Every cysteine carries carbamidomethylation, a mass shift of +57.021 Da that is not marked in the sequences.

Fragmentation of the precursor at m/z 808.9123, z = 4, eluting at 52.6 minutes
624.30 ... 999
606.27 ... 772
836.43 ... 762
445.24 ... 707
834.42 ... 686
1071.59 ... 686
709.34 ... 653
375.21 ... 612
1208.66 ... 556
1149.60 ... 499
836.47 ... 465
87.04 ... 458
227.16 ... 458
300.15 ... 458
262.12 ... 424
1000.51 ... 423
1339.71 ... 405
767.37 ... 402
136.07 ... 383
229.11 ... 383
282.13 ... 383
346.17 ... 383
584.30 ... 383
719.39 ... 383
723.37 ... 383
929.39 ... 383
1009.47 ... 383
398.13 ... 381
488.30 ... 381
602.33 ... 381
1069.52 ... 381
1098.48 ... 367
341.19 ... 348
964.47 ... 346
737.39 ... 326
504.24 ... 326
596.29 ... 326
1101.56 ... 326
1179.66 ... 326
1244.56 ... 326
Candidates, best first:
* LLM(ox)SYLVVPTTANFNNVMHGGELLNLLDK (prob. 0.90)
Calculated mass: 3231.6672 Da | Precursor error: -14.6 ppm | Intensity explained: 27% | Bonds covered: 9 of 28 | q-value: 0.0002 | Organism: Helicobacter pylori | Observed mass: 3231.620 Da
Peak annotations:
488.30  y(4)
624.30  b(5)
719.39  b(6)-H2O
737.39  b(6)
836.47  b(7)
964.47  y(17)²⁺
1071.59  y(10)
1149.60  y(21)²⁺
1208.66  y(11)
1339.71  y(12)

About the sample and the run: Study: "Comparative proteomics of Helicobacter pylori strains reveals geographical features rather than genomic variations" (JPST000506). Recorded for this sample: organism: Helicobacter pylori. Proteins were digested with trypsin.